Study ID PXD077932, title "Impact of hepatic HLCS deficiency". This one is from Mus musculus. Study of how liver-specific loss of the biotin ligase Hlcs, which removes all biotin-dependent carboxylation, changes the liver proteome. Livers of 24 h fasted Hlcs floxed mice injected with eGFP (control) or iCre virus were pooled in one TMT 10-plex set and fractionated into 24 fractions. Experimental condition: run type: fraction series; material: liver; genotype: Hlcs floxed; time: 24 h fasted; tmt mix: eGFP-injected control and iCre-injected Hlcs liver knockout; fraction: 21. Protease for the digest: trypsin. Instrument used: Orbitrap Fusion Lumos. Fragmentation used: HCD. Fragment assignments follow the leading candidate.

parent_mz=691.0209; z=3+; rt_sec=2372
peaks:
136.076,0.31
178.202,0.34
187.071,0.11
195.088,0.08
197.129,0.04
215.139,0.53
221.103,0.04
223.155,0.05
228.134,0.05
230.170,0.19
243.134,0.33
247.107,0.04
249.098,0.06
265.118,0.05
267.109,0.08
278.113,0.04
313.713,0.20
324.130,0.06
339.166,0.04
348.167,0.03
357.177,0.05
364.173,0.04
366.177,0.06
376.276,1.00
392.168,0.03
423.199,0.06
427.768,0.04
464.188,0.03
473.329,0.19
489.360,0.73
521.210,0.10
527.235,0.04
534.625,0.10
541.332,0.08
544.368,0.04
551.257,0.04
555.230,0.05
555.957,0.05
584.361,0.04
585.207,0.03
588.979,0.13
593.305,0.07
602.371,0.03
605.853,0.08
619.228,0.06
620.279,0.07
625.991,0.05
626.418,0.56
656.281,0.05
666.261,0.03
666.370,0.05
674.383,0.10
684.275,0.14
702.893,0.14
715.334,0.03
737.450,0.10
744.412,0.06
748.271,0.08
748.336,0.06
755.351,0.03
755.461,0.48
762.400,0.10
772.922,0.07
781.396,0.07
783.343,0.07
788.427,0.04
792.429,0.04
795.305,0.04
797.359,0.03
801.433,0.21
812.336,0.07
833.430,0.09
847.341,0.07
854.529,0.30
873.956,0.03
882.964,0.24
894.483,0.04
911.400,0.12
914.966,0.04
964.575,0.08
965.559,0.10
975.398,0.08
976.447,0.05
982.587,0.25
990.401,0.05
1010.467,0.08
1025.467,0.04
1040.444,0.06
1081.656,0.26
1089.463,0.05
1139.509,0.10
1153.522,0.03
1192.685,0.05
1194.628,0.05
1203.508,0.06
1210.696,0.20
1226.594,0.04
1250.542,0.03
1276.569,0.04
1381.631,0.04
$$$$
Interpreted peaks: 376.276: y(1) +K(tmt); 489.360: y(2) +I; 626.418: y(3) +H; 313.713: y(3)++; 755.461: y(4) +E; 854.529: y(5) +V; 427.768: y(5)++; 982.587: y(6) +Q; 1081.656: y(7) +V; 541.332: y(7)++; 1210.696: y(8) +E; 605.853: y(8)++; 674.383: y(9)++ +H; 702.893: y(10)++ +G; 833.430: y(13)++ +GGM(ox); 555.957: y(13)+++; 914.966: y(14)++ +Y; 243.134: b(2) +LE; 990.401: b(9); 1089.463: b(10) +V; 737.450: y(4)-H2O; 964.575: y(6)-H2O; 965.559: y(6)-NH3; 1192.685: y(8)-H2O; 801.433: y(13)-CH4SO++; 882.964: y(14)-CH4SO++; 797.359: b(8)-CH4SO; 1025.467: b(10)-CH4SO; 1153.522: b(11)-CH4SO; 1381.631: b(13)-CH4SO; 783.343: b(14)-NH3++; 215.139: a(2); 195.088: int GH; 228.134: int VQ; 249.098: int HE-H2O; 267.109: int HE; 278.113: int YGG; 324.130: int GHE; 339.166: int EVQ-H2O; 348.167: int HEV-H2O; 357.177: int EVQ; 366.177: int HEV; 423.199: int GHEV; 136.076: imm(Y); 230.170: tag ion
Call: LEYGGM(ox)GHEVQVEHIK(tmt) (prob. 99%)
Calculated mass: 2070.0407 Da; Explained intensity: 68%; Bonds covered: 12 of 15; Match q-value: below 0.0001; Measured neutral mass: 2070.041 Da